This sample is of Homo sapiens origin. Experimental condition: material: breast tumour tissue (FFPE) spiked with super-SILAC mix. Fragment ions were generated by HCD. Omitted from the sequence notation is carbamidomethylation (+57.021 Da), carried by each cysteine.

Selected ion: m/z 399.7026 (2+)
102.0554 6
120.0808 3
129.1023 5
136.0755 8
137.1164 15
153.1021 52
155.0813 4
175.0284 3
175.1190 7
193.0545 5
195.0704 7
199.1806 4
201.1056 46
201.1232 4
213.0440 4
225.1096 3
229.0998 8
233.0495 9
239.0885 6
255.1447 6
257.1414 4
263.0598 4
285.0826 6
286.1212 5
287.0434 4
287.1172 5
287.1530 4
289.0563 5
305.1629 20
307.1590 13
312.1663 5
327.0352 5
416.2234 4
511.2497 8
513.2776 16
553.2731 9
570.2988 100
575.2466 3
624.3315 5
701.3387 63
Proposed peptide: PMGPSGPR [99%]
PTMs: none
Formula: C33H55N11O10S
Cleavages seen: 5 of 7
Protein's organism: Homo sapiens
Observed mass: 797.391 Da
Marked peaks: 175.1190 (y1), 416.2234 (y4), 513.2776 (y5), 257.1414 (y5++), 570.2988 (y6), 701.3387 (y7), 229.0998 (b2), 286.1212 (b3), 255.1447 (y2-NH3), 312.1663 (y3-NH3), 553.2731 (y6-NH3), 201.1056 (a2), 155.0813 (int. GP)